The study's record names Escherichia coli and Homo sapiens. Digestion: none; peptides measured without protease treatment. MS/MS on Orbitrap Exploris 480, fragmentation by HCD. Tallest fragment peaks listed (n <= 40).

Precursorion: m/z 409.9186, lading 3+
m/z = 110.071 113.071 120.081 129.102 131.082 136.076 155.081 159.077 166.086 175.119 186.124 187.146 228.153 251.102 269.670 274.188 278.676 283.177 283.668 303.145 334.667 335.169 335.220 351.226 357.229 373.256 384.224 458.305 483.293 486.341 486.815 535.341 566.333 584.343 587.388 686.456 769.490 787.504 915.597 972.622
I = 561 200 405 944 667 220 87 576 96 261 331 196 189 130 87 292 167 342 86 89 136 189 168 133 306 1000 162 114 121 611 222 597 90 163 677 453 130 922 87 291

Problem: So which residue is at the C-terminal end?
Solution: Arginine [R].

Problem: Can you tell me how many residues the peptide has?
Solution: 12 residues long.

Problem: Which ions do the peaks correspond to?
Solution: 131.082 -> a2, 155.081 -> PG internal, 159.077 -> b2, 175.119 -> y1, 186.124 -> GK internal, 274.188 -> y2, 283.177 -> PGK internal, 335.220 -> y6-NH3++, 357.229 -> y10+++, 373.256 -> y3, 384.224 -> PGKT internal, 458.305 -> y8++, 483.293 -> PGKTV internal, 486.341 -> y4, 486.815 -> y9++, 535.341 -> y10++, 584.343 -> PGKTVT internal, 587.388 -> y5, 686.456 -> y6, 769.490 -> y7-H2O, 787.504 -> y7, 915.597 -> y8, 972.622 -> y9

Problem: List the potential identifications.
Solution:
  ASPGKTVTIVVR - 99%